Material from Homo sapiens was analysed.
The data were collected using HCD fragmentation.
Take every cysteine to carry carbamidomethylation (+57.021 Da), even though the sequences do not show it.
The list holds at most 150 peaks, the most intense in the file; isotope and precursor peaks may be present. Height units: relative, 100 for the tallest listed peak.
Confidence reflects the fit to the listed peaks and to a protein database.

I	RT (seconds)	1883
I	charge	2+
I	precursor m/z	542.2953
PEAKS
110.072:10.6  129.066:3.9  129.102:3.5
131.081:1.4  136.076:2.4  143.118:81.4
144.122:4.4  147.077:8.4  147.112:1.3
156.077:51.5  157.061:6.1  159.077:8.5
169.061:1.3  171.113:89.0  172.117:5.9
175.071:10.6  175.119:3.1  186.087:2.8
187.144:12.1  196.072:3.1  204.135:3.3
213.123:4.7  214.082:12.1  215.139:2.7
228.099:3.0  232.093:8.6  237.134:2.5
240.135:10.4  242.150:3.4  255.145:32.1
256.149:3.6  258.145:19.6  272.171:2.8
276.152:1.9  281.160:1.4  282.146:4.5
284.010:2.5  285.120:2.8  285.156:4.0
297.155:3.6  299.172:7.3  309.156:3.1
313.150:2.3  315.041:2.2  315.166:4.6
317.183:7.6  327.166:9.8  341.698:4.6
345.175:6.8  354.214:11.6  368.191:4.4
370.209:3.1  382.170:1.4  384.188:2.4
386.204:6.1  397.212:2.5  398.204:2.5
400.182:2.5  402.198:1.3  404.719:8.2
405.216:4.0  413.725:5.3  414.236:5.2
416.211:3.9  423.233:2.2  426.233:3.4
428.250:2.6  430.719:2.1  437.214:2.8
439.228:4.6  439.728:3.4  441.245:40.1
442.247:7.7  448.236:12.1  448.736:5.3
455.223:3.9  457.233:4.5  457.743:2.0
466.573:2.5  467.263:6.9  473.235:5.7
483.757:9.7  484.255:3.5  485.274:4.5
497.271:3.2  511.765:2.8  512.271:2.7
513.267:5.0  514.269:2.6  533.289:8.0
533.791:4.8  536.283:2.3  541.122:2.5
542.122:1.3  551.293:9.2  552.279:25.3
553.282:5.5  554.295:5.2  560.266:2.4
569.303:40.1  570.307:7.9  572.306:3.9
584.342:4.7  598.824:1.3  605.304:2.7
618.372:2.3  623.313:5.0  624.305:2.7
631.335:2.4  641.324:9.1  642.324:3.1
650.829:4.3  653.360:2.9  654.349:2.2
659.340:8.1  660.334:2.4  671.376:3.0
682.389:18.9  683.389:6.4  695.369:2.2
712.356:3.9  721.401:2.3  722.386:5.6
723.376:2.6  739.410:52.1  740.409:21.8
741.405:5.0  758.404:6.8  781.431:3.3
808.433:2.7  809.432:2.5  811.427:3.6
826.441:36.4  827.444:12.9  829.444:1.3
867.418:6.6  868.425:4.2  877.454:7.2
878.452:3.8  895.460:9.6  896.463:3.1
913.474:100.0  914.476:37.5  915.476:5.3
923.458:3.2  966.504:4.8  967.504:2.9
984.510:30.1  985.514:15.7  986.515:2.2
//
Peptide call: VASSGLQSVVH
Certainty: 99%
Theoretical neutral mass: 1082.5720 Da
Precursor mass error: +3.7 ppm
Backbone bonds with an ion: 10 of 10
Protein match: Casein kinase I isoform delta (CSNK1D, P48730)
Residues: 404-414
Species: Homo sapiens
Observed mass: 1082.576 Da
Labelled peaks:
| m/z | ion |
|---|---|
| 156.077 | y1 |
| 255.145 | y2 |
| 354.214 | y3 |
| 441.245 | y4 |
| 569.303 | y5 |
| 285.156 | y5++ |
| 682.389 | y6 |
| 341.698 | y6++ |
| 739.410 | y7 |
| 370.209 | y7++ |
| 826.441 | y8 |
| 413.725 | y8++ |
| 913.474 | y9 |
| 984.510 | y10 |
| 171.113 | b2 |
| 258.145 | b3 |
| 345.175 | b4 |
| 402.198 | b5 |
| 829.444 | b9 |
| 237.134 | y2-H2O |
| 423.233 | y4-H2O |
| 551.293 | y5-H2O |
| 552.279 | y5-NH3 |
| 276.152 | y5-H2O++ |
| 721.401 | y7-H2O |
| 722.386 | y7-NH3 |
| 808.433 | y8-H2O |
| 404.719 | y8-H2O++ |
| 895.460 | y9-H2O |
| 448.236 | y9-H2O++ |
| 966.504 | y10-H2O |
| 483.757 | y10-H2O++ |
| 240.135 | b3-H2O |
| 327.166 | b4-H2O |
| 384.188 | b5-H2O |
| 497.271 | b6-H2O |
| 712.356 | b8-H2O |
| 811.427 | b9-H2O |
| 143.118 | a2 |
| 317.183 | a4 |
| 533.289 | parent-H2O++ |
| 131.081 | AS-CO internal |
| 147.077 | SS-CO internal |
| 157.061 | SS-H2O internal |
| 159.077 | AS internal |
| 175.071 | SS internal |
| 214.082 | SSG-H2O internal |
| 232.093 | SSG internal |
| 242.150 | LQ internal |
| 297.155 | QSV-H2O internal |
| 299.172 | GLQ internal |
| 315.166 | QSV internal |
| 386.204 | SGLQ internal |
| 414.236 | QSVV internal |
| 428.250 | LQSV internal |
| 110.072 | Imm-H |
| 144.122 | a2 isotope |
| 172.117 | b2 isotope |
| 256.149 | y2 isotope |
| 405.216 | y8-H2O++ isotope |
| 442.247 | y4 isotope |
| 448.736 | y9-H2O++ isotope |
| 484.255 | y10-H2O++ isotope |
| 533.791 | parent-H2O++ isotope |
| 553.282 | y5-NH3 isotope |
| 570.307 | y5 isotope |
| 683.389 | y6 isotope |
| 740.409 | y7 isotope |
| 809.432 | y8-H2O isotope |
| 827.444 | y8 isotope |
| 896.463 | y9-H2O isotope |
| 914.476 | y9 isotope |
| 915.476 | y9 2nd isotope |
| 967.504 | y10-H2O isotope |
| 985.514 | y10 isotope |
| 986.515 | y10 2nd isotope |